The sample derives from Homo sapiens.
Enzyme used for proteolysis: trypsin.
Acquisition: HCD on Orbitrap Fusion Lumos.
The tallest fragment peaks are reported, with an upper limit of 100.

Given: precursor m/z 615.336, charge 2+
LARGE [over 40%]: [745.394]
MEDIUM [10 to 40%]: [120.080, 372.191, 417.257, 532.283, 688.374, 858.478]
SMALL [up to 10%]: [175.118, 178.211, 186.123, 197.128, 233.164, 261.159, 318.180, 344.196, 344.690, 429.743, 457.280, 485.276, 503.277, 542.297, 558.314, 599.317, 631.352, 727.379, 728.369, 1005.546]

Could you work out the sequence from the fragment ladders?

At charge 2+, a precursor m/z of 615.336 gives a neutral mass of 1228.657 Da.

y ladder (C-terminus first), start = water + proton (19.018):
y1 175.118: +156.100 = R
y 417.257: +242.139 = a mass that would fit E + L/I, or K + N
y 532.283: +115.026 = D
y 631.352: +99.069 = V
y 688.374: +57.022 = G
y 745.394: +57.020 = G
y 858.478: +113.084 = L/I
y 1005.546: +147.068 = F
From the last y ion to the whole peptide (MH+): 224.12 = a gap that this step does not resolve

b series, read from the N-terminus, starting from a proton (1.007):
b 372.191: +371.184 = a gap that this step does not resolve
b 485.276: +113.085 = L/I
b 542.297: +57.021 = G
b 599.317: +57.020 = G

These steps get as far as [224.12 Da]FLGGVD[242.139 Da]R, leaving the gaps open. L = Leu or Ile.

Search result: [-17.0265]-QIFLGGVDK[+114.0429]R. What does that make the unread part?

224.12: [-17.0265]-QI, 224.116 by calculation
242.139: K[+114.0429], 242.138 by calculation
Whole peptide: calculated 1228.656 Da, measured 1228.657.

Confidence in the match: 99%
Assigned peaks: 175.118 y1 | 417.257 y2 | 532.283 y3 | 631.352 y4 | 688.374 y5 | 344.690 y5(2+) | 745.394 y6 | 858.478 y7 | 429.743 y7(2+) | 1005.546 y8 | 503.277 y8(2+) | 372.191 b3 | 485.276 b4 | 542.297 b5 | 599.317 b6 | 727.379 y6-H2O | 728.369 y6-NH3 | 197.128 a2 | 344.196 a3 | 457.280 a4 | 233.164 IF-CO internal | 261.159 IF internal | 318.180 FLG internal | 120.080 F immonium